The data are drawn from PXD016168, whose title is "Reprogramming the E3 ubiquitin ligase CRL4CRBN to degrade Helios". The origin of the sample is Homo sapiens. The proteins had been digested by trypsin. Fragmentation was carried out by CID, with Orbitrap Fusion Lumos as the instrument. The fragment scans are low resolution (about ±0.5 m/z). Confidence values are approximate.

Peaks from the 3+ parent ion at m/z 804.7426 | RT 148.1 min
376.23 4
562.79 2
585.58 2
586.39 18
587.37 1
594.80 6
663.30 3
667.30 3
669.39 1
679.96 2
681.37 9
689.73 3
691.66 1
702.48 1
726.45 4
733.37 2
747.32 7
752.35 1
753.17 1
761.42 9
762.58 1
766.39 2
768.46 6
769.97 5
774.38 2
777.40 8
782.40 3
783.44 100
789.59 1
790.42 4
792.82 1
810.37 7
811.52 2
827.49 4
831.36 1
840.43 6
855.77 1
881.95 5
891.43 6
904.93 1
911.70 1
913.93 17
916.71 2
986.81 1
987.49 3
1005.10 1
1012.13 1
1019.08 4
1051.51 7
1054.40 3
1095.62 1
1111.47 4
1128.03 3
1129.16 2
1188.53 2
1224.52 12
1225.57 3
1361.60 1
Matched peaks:
376.23: y1
586.39: y3
587.37: y3 13C
594.80: y8 2+
663.30: b3
681.37: b9 2+
733.37: y4
761.42: b10 2+
790.42: y5
810.37: b4
811.52: b4 13C
840.43: b12 2+
891.43: y6
913.93: b13 2+
1019.08: b15 2+
1051.51: y7
1054.40: b6
1111.47: b7
1188.53: y8
1224.52: b8
1225.57: b8 13C
1361.60: b9
Possible sequences:
* (+229.16)-C(+57.02)C(+57.02)LFPFGLHC(+57.02)TGM(+15.99)PIK(+229.16)	99%
Precursor mass error: +1.3 ppm
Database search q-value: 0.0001
Organism: Homo sapiens
Measured neutral mass: 2411.206 Da